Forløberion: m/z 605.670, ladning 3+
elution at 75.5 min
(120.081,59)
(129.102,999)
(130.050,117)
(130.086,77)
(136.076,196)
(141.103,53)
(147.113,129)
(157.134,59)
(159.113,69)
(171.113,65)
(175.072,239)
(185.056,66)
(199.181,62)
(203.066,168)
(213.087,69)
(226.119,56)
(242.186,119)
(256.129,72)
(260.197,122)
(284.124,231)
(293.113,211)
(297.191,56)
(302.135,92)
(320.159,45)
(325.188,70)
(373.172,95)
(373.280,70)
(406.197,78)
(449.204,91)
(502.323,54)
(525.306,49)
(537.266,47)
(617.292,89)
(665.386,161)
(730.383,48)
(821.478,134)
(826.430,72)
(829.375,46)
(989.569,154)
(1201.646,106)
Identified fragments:
ion	m/z
y1 +K	147.113
y2 +L	260.197
y3 +I	373.280
y4 +E	502.323
y5 +Y	665.386
y7 +GV	821.478
y9 +PA	989.569
y11 +PD	1201.646
b2 +DS	203.066
b3 +V	302.135
b4 +A	373.172
b8	826.430
y1-H2O	129.102
y1-NH3	130.086
y2-H2O	242.186
b2-H2O	185.056
b3-H2O	284.124
a2	175.072
int(VA)	171.113
int(PD)	213.087
int(PAG)	226.119
int(YE)	293.113
int(GVY)	320.159
int(PAGV)	325.188
int(YEI)	406.197
int(GVYE)	449.204
int(PDPAGV)	537.266
int(PAGVYE)	617.292
imm. Y	136.076
Possible peptides:
1. DSVALKPDPAGVYEILK | confident
Matched intensity: 86%
Source protein: phosphoglycolate phosphatase (TDE_2716, Q73J60)
Protein's organism: Treponema denticola
Residues whose order the peaks leave open: D1-S2, L5-K6, P7-D8, P9-A10, G11-V12

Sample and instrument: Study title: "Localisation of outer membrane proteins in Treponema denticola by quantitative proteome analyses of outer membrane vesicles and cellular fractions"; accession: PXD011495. The sample originates from Treponema denticola ATCC 35405. Conditions of this sample: strain: ATCC 35405. Digest: trypsin. MS2 spectra: HCD, acquired on Q Exactive.